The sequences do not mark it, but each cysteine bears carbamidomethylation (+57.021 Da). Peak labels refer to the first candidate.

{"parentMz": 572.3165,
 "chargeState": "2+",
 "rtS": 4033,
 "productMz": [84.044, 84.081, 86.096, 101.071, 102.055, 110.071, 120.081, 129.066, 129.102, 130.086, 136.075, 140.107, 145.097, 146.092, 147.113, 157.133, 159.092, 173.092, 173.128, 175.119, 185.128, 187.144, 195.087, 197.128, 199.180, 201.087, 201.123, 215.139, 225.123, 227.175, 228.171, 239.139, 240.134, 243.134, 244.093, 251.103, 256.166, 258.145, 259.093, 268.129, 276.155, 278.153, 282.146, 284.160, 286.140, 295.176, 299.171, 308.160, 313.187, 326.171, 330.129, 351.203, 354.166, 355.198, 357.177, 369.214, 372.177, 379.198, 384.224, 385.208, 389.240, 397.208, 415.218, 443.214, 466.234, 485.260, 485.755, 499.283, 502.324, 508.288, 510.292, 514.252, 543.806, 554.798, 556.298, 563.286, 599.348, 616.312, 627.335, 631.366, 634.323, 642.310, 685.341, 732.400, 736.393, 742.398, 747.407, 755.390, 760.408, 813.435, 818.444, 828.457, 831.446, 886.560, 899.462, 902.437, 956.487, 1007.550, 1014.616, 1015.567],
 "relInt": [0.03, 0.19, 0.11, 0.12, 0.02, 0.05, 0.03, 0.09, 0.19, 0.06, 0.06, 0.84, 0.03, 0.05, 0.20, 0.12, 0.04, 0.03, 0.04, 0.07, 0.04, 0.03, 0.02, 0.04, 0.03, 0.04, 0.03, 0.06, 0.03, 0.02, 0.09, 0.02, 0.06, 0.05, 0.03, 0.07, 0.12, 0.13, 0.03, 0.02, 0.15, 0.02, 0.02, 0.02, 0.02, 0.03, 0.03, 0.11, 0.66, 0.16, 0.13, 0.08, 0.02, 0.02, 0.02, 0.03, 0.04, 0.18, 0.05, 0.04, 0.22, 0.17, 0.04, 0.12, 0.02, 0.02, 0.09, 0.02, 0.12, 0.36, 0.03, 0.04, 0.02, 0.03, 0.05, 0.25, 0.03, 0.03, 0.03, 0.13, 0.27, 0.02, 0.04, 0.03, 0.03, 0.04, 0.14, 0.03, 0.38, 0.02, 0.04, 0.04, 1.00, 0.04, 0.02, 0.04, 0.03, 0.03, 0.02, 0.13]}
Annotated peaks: 84.044 = Imm-E-H2O, 84.081 = Imm-K-NH3, 86.096 = Imm-L/I, 101.071 = a2, 102.055 = Imm-E, 129.066 = b2, 129.102 = y1-H2O, 130.086 = y1-NH3, 147.113 = y1, 173.092 = int AE-CO, 199.180 = int IL-CO, 201.087 = int AE, 215.139 = int EI-CO, 225.123 = int EI-H2O, 227.175 = int IL, 228.171 = int AK(prop)-CO, 243.134 = int EI, 256.166 = int AK(prop), 258.145 = y2-H2O, 259.093 = int EE, 276.155 = y2, 295.176 = b3-H2O, 313.187 = b3, 330.129 = int AEE, 354.166 = int EEI-H2O, 372.177 = int EEI, 384.224 = b4, 385.208 = int K(prop)AE, 389.240 = y3, 443.214 = int AEEI, 485.260 = int EEIL, 499.283 = y8-H2O²⁺, 502.324 = y4, 508.288 = y8²⁺, 514.252 = int K(prop)AEE, 543.806 = y9²⁺, 631.366 = y5, 642.310 = b6, 742.398 = y6-H2O, 755.390 = b7, 760.408 = y6, 813.435 = y7-H2O, 831.446 = y7, 1015.567 = y8
Peptide candidates:
#1 GAK(prop)AEEILEK | 0.90
Modified residues: propionylation on K3; Theoretical neutral mass: 1142.6183 Da; Error: +0.1 ppm; Matched intensity: 58%; Backbone bonds with an ion: 9 of 9; Protein's organism: Homo sapiens; Residues the ladder does not order: none

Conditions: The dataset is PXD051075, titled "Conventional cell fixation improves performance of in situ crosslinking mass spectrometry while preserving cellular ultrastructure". The study's record names Escherichia coli and Homo sapiens. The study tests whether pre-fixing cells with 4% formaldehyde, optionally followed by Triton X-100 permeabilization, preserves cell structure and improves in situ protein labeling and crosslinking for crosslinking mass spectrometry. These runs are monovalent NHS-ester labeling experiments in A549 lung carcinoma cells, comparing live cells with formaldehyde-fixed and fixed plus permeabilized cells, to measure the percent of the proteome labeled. Sample details: strain: A549; material: cells; treatment: 4% formaldehyde fixation; dose: 1 mM labeling reagent; time: 30 min labeling; medium: Ham's F-12K with 10% FBS. Protease: trypsin. MS/MS on Orbitrap Eclipse, fragmentation by HCD.